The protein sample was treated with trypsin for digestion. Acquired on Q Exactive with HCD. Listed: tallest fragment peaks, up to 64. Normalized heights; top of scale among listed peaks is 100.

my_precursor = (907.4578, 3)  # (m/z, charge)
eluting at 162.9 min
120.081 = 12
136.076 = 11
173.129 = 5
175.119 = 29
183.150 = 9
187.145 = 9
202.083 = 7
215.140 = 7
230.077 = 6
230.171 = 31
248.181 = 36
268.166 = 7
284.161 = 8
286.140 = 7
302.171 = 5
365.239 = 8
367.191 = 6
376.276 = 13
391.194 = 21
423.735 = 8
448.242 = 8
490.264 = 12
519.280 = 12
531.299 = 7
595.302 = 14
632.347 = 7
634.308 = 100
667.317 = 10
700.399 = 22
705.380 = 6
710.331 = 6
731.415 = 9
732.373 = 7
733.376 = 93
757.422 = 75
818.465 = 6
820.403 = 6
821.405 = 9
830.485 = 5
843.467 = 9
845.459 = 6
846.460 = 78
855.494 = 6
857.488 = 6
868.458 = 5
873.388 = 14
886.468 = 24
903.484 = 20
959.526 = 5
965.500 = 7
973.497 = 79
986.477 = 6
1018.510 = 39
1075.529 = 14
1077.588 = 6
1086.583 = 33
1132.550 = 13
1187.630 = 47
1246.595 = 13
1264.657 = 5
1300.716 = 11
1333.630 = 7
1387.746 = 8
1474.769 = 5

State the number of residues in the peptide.
25 amino acid residues.

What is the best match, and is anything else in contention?
(tmt)-SMADVLGDGGNSSLTISEGPIVSER
ID confidence: high, 99%

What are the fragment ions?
[(175.119, "y1"), (187.145, "LT-CO internal"), (202.083, "NS internal"), (215.140, "LT internal"), (230.077, "GDG internal"), (230.171, "tag ion"), (268.166, "GPI internal"), (284.161, "SLT-H2O internal"), (286.140, "ADV internal"), (302.171, "SLT internal"), (391.194, "y3"), (448.242, "b2"), (490.264, "y4"), (519.280, "b3"), (634.308, "b4"), (700.399, "y6"), (705.380, "a5"), (733.376, "b5"), (757.422, "y7"), (818.465, "a6"), (846.460, "b6"), (868.458, "y8-H2O"), (886.468, "y8"), (903.484, "b7"), (973.497, "y9"), (1018.510, "b8"), (1075.529, "b9"), (1086.583, "y10"), (1132.550, "b10"), (1187.630, "y11"), (1246.595, "b11"), (1300.716, "y12"), (1333.630, "b12"), (1387.746, "y13"), (1474.769, "y14")]

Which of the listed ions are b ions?
b2, b3, b4, b5, b6, b7, b8, b9, b10, b11 and b12.

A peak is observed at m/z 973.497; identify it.
m/z 973.497 corresponds to y9, i.e. the last 9 residues (SEGPIVSER), charge 1+.

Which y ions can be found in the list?
y1, y3, y4, y6, y7, y8, y9, y10, y11, y12, y13 and y14.